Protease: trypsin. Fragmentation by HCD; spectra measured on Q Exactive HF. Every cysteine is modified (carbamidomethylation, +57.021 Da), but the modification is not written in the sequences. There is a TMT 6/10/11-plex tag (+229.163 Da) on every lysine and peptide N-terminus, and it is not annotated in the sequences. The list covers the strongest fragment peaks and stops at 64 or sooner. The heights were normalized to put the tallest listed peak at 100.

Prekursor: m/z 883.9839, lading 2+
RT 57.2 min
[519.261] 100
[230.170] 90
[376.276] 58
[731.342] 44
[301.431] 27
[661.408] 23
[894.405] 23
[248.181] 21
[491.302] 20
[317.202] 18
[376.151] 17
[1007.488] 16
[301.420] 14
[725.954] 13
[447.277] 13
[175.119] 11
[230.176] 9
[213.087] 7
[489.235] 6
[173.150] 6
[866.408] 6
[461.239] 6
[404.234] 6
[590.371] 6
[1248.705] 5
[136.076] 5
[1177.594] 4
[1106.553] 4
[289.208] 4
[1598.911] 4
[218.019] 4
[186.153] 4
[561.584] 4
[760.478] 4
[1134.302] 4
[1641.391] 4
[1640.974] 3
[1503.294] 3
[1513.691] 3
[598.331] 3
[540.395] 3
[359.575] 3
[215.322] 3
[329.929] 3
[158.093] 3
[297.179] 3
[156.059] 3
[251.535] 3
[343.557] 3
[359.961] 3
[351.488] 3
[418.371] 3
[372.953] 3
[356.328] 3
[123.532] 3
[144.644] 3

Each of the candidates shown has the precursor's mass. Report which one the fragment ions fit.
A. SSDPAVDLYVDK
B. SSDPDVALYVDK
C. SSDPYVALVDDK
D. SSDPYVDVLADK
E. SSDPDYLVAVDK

Best fit: E

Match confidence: confident, 99%
Labelled peaks: 376.28 = y1 | 491.30 = y2 | 590.37 = y3 | 661.41 = y4 | 760.48 = y5 | 1248.71 = y9 | 317.20 = b1 | 404.23 = b2 | 519.26 = b3 | 731.34 = b5 | 894.41 = b6 | 1007.49 = b7 | 1106.55 = b8 | 1177.59 = b9 | 289.21 = a1 | 866.41 = a6 | 213.09 = int DP | 376.15 = int PDY | 489.24 = int PDYL | 136.08 = imm. Y | 230.17 = whole tag